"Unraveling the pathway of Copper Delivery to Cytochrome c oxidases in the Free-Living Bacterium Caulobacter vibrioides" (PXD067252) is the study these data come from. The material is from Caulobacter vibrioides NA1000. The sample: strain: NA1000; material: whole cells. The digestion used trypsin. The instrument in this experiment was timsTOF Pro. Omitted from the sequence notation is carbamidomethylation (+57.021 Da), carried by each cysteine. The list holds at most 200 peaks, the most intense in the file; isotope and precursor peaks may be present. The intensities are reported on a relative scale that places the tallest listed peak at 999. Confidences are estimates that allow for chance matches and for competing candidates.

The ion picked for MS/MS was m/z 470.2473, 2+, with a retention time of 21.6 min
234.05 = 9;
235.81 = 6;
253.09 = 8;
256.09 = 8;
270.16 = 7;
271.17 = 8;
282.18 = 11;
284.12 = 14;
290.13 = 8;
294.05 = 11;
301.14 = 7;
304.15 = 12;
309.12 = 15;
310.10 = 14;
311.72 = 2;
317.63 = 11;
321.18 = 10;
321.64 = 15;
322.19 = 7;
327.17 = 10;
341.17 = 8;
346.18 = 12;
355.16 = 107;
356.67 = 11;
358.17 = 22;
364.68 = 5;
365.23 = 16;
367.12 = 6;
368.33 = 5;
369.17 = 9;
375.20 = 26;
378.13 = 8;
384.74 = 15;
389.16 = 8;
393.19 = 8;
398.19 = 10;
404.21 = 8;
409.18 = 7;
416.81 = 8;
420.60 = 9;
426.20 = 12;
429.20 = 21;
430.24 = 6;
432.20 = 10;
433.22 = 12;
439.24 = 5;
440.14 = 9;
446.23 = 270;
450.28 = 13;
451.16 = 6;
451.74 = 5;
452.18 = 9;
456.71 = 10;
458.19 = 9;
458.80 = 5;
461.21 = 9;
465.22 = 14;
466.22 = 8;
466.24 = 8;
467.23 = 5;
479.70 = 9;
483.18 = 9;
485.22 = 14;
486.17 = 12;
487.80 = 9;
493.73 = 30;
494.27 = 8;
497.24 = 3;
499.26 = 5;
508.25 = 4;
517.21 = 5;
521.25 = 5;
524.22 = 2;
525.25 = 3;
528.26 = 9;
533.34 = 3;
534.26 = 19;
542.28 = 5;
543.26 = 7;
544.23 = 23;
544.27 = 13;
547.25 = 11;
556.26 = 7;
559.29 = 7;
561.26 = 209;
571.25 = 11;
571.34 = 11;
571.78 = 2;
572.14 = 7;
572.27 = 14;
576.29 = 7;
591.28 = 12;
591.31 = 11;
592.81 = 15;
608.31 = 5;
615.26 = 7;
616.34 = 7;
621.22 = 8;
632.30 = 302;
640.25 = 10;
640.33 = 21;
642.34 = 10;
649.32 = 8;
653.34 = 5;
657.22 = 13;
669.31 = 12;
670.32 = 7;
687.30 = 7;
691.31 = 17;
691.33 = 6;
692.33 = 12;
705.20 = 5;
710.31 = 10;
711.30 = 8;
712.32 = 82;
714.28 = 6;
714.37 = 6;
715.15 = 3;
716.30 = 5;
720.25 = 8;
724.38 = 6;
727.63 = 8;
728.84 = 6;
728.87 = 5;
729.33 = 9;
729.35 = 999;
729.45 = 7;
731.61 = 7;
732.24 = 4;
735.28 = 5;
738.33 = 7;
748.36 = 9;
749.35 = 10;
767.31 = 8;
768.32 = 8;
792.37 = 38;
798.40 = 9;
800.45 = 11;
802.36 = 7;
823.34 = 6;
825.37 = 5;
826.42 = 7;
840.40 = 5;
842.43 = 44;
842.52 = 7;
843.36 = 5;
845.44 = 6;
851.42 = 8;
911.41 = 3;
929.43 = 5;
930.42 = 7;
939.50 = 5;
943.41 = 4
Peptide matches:
  PLPADAAER - 99%
Mods: none
Precursor error: -2.2 ppm
Explained intensity: 64%
Bond coverage: 6 of 8
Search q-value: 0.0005
From protein: Glutamate--tRNA ligase (gltX, Q9A721)
Taxon: Caulobacter vibrioides
Fragment assignments:
- 375.20: y3
- 446.23: y4
- 561.26: y5
- 632.30: y6
- 729.35: y7
- 842.43: y8
- 429.20: y4-NH3
- 544.23: y5-NH3
- 615.26: y6-NH3
- 712.32: y7-NH3
- 282.18: internal-LPA
- 284.12: internal-PAD
- 355.16: internal-PADA
- 426.20: internal-PADAA